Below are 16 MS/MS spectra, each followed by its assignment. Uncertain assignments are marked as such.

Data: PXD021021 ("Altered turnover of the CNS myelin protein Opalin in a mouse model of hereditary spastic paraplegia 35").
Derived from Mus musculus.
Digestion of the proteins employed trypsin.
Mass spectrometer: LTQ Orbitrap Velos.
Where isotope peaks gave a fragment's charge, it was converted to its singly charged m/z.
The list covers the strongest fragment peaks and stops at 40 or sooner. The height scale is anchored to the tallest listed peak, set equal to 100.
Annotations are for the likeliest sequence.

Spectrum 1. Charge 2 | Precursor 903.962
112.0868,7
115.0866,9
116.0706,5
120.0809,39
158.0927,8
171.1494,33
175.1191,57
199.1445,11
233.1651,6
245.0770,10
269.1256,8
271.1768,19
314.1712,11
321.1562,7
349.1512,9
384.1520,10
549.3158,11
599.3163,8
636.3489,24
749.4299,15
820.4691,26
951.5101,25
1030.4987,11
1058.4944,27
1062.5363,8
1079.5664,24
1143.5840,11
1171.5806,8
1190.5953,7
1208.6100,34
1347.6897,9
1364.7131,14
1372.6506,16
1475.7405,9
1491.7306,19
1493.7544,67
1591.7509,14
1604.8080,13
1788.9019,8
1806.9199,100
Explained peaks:
112.09 → imm R-NH3
120.08 → imm F
158.09 → y1-NH3+
171.15 → a2+
175.12 → y1+
199.14 → b2+
245.08 → internal DE
271.18 → y2-NH3+
314.17 → b3+
349.15 → internal SGGF
549.32 → y5+
599.32 → b5+
636.35 → y6+
749.43 → y7+
820.47 → y8+
951.51 → y9+
1030.50 → a9+
1058.49 → b9+
1062.54 → y10-NH3+
1079.57 → y10+
1143.58 → a10+
1171.58 → b10+
1190.60 → y11-H2O+
1208.61 → y11+
1347.69 → y12-NH3+
1364.71 → y12+
1372.65 → b13+
1475.74 → y13-H2O+
1493.75 → y13+
1591.75 → y14-NH3+
1806.92 → parent+
Call: VVDEREQMAISGGFIR [0.99]

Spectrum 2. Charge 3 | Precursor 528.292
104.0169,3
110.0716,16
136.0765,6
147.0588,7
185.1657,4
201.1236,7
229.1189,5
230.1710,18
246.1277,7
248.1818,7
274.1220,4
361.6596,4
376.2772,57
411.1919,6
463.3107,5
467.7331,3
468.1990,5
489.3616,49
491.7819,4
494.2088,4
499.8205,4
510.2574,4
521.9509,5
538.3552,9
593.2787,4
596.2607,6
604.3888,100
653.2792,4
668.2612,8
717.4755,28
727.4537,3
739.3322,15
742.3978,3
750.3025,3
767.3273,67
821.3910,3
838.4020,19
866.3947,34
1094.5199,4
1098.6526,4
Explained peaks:
110.07 → imm H
201.12 → internal LD-CO
229.12 → internal LD
230.17 → cleaved tag
246.13 → a2+
274.12 → b2+
376.28 → y1+
468.20 → b4+
489.36 → y2+
596.26 → b5+
604.39 → y3+
653.28 → b6+
717.48 → y4+
739.33 → a7+
742.40 → y11++
750.30 → b7-NH3+
767.33 → b7+
838.40 → a8+
866.39 → b8+
1094.52 → b10+
1098.65 → y8-NH3+
Call: VC(pam)GHQGNVLDIK(tmt) [0.99]

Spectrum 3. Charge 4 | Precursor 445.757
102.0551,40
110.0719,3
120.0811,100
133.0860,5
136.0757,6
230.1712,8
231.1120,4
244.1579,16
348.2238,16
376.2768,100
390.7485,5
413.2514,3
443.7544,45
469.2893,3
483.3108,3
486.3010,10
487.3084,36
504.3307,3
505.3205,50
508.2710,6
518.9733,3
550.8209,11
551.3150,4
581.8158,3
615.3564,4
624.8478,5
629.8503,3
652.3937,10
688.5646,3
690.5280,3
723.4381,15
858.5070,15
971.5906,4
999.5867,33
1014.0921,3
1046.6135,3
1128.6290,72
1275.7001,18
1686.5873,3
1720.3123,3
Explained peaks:
102.06 → imm E
110.07 → imm H
120.08 → imm F
136.08 → imm Y
230.17 → cleaved tag
244.16 → y2-H2O++
376.28 → y1+
443.75 → b5++
487.31 → y2-H2O+
505.32 → y2+
652.39 → y3+
723.44 → b4+
971.59 → a6+
999.59 → b6+
1128.63 → b7+
1275.70 → b8+
Call: LK(tmt)DHYLEFEK(tmt) [0.99]

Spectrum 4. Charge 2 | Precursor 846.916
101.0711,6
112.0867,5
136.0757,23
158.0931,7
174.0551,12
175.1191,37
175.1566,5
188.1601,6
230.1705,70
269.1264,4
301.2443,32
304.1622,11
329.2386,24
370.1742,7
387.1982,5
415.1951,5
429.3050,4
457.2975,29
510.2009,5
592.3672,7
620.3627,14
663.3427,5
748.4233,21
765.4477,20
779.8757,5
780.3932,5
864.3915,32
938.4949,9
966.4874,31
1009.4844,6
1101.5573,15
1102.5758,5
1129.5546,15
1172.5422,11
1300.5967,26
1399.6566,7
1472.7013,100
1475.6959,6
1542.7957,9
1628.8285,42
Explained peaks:
101.07 → imm Q
112.09 → imm R-NH3
136.08 → imm Y
158.09 → y1-NH3+
175.12 → y1+
230.17 → cleaved tag
301.24 → a1+
304.16 → y2+
329.24 → b1+
387.20 → y3-CH4SO+
429.31 → a2+
457.30 → b2+
510.20 → internal YQW(diox)
592.37 → a3+
620.36 → b3+
663.34 → y5-CH4SO+
748.42 → b4+
938.49 → a5+
966.49 → b5+
1101.56 → a6+
1129.55 → b6+
1172.54 → y8-CH4SO+
1300.60 → y9-CH4SO+
Call: (tmt)-VQYQW(diox)YLM(ox)ER [0.90]

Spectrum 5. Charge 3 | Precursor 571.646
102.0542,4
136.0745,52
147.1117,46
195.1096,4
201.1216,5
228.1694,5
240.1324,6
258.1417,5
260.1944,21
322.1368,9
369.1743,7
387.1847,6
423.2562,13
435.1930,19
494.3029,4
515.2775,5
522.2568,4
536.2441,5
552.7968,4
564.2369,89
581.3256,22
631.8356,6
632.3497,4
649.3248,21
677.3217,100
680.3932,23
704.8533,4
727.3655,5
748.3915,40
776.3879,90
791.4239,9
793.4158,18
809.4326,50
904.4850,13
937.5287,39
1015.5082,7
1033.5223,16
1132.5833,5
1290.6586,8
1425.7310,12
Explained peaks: none
Call: none found

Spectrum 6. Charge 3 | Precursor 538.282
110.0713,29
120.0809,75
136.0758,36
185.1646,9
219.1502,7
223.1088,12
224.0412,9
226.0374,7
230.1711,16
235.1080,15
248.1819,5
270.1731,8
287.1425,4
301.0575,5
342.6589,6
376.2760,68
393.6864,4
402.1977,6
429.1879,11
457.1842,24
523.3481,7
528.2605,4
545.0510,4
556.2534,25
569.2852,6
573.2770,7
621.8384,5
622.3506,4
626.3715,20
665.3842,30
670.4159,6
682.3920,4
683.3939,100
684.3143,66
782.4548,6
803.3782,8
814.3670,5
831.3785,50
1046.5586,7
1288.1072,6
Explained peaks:
110.07 → imm H
120.08 → imm F
136.08 → imm Y
230.17 → cleaved tag
235.11 → a2+
270.17 → y2++
342.66 → b6++
376.28 → y1+
429.19 → a4+
457.18 → b4+
528.26 → a5+
556.25 → b5+
626.37 → y3+
665.38 → y4-H2O+
683.39 → y4+
684.31 → b6+
782.45 → y5+
831.38 → b7+
Call: DFGHVQFVGSYK(tmt) [0.99]

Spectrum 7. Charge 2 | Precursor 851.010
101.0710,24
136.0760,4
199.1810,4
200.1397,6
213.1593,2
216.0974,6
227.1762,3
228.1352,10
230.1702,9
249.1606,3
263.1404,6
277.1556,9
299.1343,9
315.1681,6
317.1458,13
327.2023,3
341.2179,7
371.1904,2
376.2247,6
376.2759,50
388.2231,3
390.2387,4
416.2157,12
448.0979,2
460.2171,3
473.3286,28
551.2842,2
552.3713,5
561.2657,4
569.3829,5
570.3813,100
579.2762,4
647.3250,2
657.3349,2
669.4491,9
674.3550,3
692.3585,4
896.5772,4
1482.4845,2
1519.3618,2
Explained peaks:
101.07 → imm Q
136.08 → imm Y
199.18 → internal LI-CO
200.14 → internal QV-CO
213.16 → internal IV
216.10 → internal SQ
227.18 → internal LI
228.14 → internal QV
230.17 → cleaved tag
249.16 → internal YL-CO
263.14 → internal VY
277.16 → internal YL
299.13 → b3-H2O+
315.17 → internal SQV
317.15 → b3+
327.20 → internal VQV
341.22 → internal IVQ
376.22 → internal VYL
376.28 → y1+
390.24 → internal YLI
416.22 → b4+
473.33 → y2+
551.28 → a5+
552.37 → y3-H2O+
561.27 → b5-H2O+
570.38 → y3+
579.28 → b5+
669.45 → y4+
674.36 → b6-H2O+
692.36 → b6+
896.58 → y6+
Call: TSQVYLIVQVPPK(tmt) [0.99]

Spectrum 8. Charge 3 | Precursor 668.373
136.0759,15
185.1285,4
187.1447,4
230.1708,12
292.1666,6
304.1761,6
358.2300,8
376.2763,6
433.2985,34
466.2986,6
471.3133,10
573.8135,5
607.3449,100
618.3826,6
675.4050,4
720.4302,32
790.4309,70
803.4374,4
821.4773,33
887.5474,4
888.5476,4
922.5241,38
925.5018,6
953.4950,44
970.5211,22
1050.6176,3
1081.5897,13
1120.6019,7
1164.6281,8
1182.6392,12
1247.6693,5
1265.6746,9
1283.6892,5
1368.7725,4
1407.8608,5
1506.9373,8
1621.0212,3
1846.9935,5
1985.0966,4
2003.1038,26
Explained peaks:
136.08 → imm Y
230.17 → cleaved tag
304.18 → y3++
376.28 → y1+
433.30 → y2+
607.34 → y3+
720.43 → y4+
821.48 → y5+
922.52 → y6+
1081.59 → b7+
1164.63 → b8-H2O+
1182.64 → b8+
1265.67 → b9-H2O+
1283.69 → b9+
2003.10 → parent+
Call: QIFGDYK(tmt)TTIC(pam)GK(tmt) [0.99]

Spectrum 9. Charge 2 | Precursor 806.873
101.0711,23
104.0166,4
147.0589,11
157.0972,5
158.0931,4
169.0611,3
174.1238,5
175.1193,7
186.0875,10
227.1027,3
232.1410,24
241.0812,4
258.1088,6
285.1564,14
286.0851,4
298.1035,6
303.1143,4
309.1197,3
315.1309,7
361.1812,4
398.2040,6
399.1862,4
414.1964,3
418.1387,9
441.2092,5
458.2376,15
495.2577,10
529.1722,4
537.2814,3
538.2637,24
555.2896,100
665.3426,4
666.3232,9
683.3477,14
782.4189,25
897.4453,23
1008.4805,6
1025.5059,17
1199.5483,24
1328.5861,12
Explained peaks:
101.07 → imm Q
157.10 → b2+
158.09 → y1-NH3+
175.12 → y1+
186.09 → internal GQ
227.10 → internal PE
232.14 → y2+
258.11 → internal QE
285.16 → b3+
303.11 → internal C(pam)Q
315.13 → internal GQE
361.18 → y3+
414.20 → b4+
418.14 → internal C(pam)QD
441.21 → y4-NH3+
458.24 → y4+
537.28 → y5-H2O+
538.26 → y5-NH3+
555.29 → y5+
665.34 → y6-H2O+
666.32 → y6-NH3+
683.35 → y6+
782.42 → y7+
897.45 → y8+
1008.48 → y9-NH3+
1025.51 → y9+
1199.55 → y10+
1328.59 → y11+
Call: VGQEC(pam)QDVQPPEGR [0.99]

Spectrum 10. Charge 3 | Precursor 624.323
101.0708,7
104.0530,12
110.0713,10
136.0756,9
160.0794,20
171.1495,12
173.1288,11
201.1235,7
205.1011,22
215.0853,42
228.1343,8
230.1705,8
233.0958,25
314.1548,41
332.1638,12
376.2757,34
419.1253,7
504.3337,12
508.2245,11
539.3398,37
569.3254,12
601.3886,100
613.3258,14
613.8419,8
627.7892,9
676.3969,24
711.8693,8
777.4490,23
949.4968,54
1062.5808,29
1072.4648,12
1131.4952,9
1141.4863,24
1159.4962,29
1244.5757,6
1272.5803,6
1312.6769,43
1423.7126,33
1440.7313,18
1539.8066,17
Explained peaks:
101.07 → imm Q
104.05 → imm M
110.07 → imm H
136.08 → imm Y
173.13 → internal TV-CO
201.12 → internal TV
205.10 → a2+
215.09 → b2-H2O+
228.13 → internal VQ
230.17 → cleaved tag
233.10 → b2+
314.15 → b3-H2O+
332.16 → b3+
376.28 → y1+
539.34 → y2+
613.33 → y8++
676.40 → y3+
711.87 → y10-H2O++
777.45 → y4+
949.50 → y6+
1062.58 → y7+
1312.68 → y9+
1423.71 → y10-NH3+
1440.73 → y10+
1539.81 → y11+
Call: MTVVQSYLGDTHYK(tmt) [0.99]

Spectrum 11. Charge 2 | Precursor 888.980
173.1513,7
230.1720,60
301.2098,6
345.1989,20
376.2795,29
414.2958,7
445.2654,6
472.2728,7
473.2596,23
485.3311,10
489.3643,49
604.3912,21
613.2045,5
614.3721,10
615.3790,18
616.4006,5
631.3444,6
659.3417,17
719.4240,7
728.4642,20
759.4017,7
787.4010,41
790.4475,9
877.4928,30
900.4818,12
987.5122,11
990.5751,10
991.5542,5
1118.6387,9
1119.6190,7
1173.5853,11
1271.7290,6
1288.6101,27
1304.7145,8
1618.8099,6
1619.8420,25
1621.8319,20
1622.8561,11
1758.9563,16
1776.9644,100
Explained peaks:
230.17 → cleaved tag
345.20 → b1+
376.28 → y1+
445.27 → a2+
473.26 → b2+
489.36 → y2+
604.39 → y3+
631.34 → a3+
659.34 → b3+
719.42 → y4+
759.40 → a4+
787.40 → b4+
877.49 → y6+
900.48 → b5+
987.51 → b6+
990.58 → y7+
1118.64 → y8+
1173.59 → b8+
1288.61 → b9+
1304.71 → y9+
1776.96 → parent+
Call: (tmt)-N(deam)QWQLSADDLK(tmt) [0.99]

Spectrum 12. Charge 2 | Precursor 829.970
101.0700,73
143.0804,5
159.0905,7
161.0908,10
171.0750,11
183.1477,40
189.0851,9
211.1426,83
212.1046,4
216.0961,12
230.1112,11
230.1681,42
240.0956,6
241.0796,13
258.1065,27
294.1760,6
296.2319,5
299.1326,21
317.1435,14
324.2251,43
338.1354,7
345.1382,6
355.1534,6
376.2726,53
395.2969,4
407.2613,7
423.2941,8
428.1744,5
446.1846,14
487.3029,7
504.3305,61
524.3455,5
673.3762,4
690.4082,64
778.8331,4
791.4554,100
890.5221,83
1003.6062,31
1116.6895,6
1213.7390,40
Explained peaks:
101.07 → imm Q
159.09 → imm W
161.09 → a2+
171.08 → b2-H2O+
183.15 → internal PL-CO
189.09 → b2+
211.14 → internal PL
216.10 → internal SQ
230.11 → internal QE-CO
230.17 → cleaved tag
240.10 → internal QE-H2O
258.11 → internal QE
299.13 → b3-H2O+
317.14 → b3+
324.23 → internal PLI
345.14 → internal SQE
376.27 → y1+
423.29 → internal PLIV
428.17 → b4-H2O+
446.18 → b4+
487.30 → y2-NH3+
504.33 → y2+
673.38 → y3-NH3+
690.41 → y3+
791.46 → y4+
890.52 → y5+
1003.61 → y6+
1116.69 → y7+
1213.74 → y8+
Call: TSQEPLIVTWQK(tmt) [0.99]

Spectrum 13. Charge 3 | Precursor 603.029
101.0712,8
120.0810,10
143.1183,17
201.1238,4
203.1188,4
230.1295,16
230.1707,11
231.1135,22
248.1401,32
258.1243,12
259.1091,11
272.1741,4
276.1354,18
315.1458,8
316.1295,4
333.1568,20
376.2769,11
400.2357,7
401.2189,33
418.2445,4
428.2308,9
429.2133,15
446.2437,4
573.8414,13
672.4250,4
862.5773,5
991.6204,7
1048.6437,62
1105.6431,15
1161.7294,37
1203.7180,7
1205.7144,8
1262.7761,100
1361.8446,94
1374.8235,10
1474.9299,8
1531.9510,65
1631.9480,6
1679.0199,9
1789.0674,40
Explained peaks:
101.07 → a1+
120.08 → imm F
201.12 → internal VT
230.17 → cleaved tag
248.14 → a2+
258.12 → b2-H2O+
259.11 → b2-NH3+
276.14 → b2+
315.15 → b3-H2O+
316.13 → b3-NH3+
333.16 → b3+
376.28 → y1+
418.24 → a4+
428.23 → b4-H2O+
429.21 → b4-NH3+
446.24 → b4+
672.43 → y8-H2O++
862.58 → y3+
991.62 → y4+
1048.64 → y5+
1161.73 → y6+
1262.78 → y7+
1361.84 → y8+
1474.93 → y9+
1531.95 → y10+
1679.02 → y11+
Call: QFGIVTIGEEK(tmt)K(tmt) [0.99]

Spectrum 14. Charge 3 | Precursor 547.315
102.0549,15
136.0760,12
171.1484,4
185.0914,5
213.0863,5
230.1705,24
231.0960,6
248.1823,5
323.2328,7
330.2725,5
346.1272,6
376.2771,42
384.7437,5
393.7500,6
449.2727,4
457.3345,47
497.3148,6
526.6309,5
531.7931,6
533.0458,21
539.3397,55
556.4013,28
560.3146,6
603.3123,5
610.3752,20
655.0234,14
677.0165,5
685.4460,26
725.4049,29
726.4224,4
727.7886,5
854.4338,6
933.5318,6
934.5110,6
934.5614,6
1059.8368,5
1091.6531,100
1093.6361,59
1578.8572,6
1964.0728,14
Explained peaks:
102.05 → imm E
136.08 → imm Y
213.09 → internal ET-H2O
230.17 → cleaved tag
231.10 → internal ET
330.27 → a1+
346.13 → internal TED
376.28 → y1+
384.74 → b5-H2O++
393.75 → b5++
457.33 → b2+
539.34 → y2+
556.40 → b3+
610.38 → y3+
685.45 → b4+
725.40 → y4+
Call: K(tmt)VVETEDAYK(tmt) [0.95]; alternatively (tmt)-KVVETEDAYK(tmt) [0.05]
The site of the modification is ambiguous.

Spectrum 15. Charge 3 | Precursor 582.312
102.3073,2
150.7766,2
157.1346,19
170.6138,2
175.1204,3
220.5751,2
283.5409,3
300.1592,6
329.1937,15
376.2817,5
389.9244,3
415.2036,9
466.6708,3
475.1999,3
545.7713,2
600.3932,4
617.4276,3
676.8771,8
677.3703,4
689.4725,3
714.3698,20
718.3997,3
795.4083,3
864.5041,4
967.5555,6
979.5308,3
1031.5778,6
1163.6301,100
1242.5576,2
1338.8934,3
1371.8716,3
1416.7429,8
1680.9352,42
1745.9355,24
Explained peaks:
175.12 → y1+
329.19 → y3+
415.20 → y8++
714.37 → y7+
718.40 → b4+
1031.58 → b7+
1416.74 → b11+
Call: (tmt)-LEM(ox)VVVN(deam)GRGDGPR [0.65]

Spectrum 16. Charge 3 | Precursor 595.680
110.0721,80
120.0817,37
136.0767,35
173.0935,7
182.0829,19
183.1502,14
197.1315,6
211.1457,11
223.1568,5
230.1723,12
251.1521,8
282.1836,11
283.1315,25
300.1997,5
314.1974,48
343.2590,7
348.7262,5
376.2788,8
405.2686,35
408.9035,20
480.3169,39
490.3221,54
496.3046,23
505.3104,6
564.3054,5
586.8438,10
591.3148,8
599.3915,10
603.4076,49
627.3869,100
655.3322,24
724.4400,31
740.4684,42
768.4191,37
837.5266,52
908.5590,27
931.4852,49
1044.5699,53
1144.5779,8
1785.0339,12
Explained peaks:
110.07 → imm H
120.08 → imm F
136.08 → imm Y
223.16 → internal LH-CO
230.17 → cleaved tag
251.15 → internal LH
376.28 → y1+
490.32 → y2+
591.31 → b7++
603.41 → y3+
655.33 → b3+
740.47 → y4+
768.42 → b4+
931.49 → b5+
1044.57 → b6+
Call: (tmt)-FYDLYLHINK(tmt) as its M+1 isotope [0.99]